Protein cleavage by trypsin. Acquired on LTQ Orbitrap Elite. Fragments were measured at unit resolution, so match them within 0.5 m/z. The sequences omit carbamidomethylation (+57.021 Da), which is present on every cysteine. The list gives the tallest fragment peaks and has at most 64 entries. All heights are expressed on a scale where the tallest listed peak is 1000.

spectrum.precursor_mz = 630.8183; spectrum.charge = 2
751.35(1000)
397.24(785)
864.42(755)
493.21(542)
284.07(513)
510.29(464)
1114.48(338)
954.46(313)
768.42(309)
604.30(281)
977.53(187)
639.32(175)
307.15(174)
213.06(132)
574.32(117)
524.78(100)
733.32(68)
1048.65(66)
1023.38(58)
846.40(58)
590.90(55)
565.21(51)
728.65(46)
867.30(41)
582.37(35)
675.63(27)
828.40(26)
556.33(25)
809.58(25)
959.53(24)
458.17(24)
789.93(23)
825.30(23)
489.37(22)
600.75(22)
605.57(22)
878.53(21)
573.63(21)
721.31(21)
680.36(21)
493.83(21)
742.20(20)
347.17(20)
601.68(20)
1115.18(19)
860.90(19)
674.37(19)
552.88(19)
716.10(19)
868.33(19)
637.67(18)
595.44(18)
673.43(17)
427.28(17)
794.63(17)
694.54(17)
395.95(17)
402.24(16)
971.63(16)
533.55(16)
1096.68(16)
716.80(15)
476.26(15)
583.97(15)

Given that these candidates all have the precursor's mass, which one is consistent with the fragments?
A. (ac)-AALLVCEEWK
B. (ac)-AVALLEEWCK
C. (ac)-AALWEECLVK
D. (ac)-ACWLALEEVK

Selected: B, (ac)-AVALLEEWCK.

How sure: secure
Interpreted peaks: 213.06 is b2, 284.07 is b3, 307.15 is y2, 397.24 is b4, 489.37 is y7^2+, 493.21 is y3, 510.29 is b5, 524.78 is y8^2+, 574.32 is y9^2+, 604.30 is y4-H2O, 639.32 is b6, 733.32 is y5-H2O, 751.35 is y5, 768.42 is b7, 846.40 is y6-H2O, 864.42 is y6, 954.46 is b8, 959.53 is y7-H2O, 977.53 is y7, 1048.65 is y8, 1114.48 is b9